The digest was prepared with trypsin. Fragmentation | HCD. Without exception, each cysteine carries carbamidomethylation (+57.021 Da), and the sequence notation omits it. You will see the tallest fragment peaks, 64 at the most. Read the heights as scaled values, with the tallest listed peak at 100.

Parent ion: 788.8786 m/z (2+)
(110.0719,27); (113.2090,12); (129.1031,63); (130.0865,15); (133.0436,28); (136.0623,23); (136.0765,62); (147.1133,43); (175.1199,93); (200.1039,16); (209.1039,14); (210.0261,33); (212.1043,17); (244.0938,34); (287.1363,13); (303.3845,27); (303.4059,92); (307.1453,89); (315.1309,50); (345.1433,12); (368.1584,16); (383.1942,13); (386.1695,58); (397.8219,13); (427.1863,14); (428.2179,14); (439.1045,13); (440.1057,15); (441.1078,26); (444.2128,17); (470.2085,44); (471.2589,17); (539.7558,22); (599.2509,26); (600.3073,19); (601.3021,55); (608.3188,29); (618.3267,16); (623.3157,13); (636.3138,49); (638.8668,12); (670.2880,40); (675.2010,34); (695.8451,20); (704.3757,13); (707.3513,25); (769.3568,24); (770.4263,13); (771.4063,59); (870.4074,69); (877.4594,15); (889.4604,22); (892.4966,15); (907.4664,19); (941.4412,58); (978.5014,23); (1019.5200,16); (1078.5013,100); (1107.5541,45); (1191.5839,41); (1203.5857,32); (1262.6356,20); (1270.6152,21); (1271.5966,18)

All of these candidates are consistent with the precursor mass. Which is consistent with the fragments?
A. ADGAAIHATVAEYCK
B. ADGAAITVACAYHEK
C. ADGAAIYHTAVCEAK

Answer: A, ADGAAIHATVAEYCK.

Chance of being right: 99%
Annotation:
110.0719	Imm-H
129.1031	y1-H2O
130.0865	y1-NH3
133.0436	Imm-C(cam)
136.0765	Imm-Y
147.1133	y1
200.1039	GAA internal
209.1039	HA internal
244.0938	b3
287.1363	a4
307.1453	y2
315.1309	b4
368.1584	b5-H2O
386.1695	b5
470.2085	y3
539.7558	y9^2
599.2509	y4
608.3188	a7
636.3138	b7
670.2880	y5
695.8451	y13^2
707.3513	b8
769.3568	y6
870.4074	y7
889.4604	b10-H2O
907.4664	b10
941.4412	y8
978.5014	b11
1078.5013	y9
1107.5541	b12
1191.5839	y10
1262.6356	y11
1270.6152	b13